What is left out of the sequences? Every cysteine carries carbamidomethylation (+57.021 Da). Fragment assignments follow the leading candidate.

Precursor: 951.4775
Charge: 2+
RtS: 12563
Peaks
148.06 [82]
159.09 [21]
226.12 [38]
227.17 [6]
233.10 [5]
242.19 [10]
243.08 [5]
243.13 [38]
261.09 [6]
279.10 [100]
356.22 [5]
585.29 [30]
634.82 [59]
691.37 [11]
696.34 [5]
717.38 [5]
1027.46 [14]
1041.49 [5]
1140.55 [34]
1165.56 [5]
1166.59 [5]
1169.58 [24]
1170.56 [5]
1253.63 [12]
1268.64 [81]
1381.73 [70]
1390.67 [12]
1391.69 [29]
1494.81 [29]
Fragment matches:
148.06	y1+
279.10	y2+
242.19	b2+
1169.58	b9+
585.29	b9++
1268.64	b10+
634.82	b10++
1381.73	b11+
691.37	b11++
1494.81	b12+
261.09	y2-H2O+
226.12	int. PQ
227.17	int. II
243.13	int. IE
356.22	int. IIE
159.09	immonium W
Proposed peptides:
* KLPQMWQEQVIIEME (confidence 99%)
Mods: none
Precursor error: -1.2 ppm
Explained intensity: 81%
Backbone bonds with an ion: 7 of 14
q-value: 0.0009
Source protein: ABC transporter, periplasmic binding protein (PP_1726, Q88M48)
Protein positions: 340-354
Species: Pseudomonas putida
Order not shown by the fragments: K1-L2, P3-Q9

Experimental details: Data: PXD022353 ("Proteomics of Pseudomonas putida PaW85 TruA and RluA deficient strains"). Sample organism: Pseudomonas putida KT2440. Conditions of this sample: strain: PaW85 (KT2440 isogenic); material: whole cells; genotype: rluA deletion; medium: M9 glucose + casamino acids; time: mid-log phase. Protease: trypsin. Spectra from LTQ Orbitrap XL.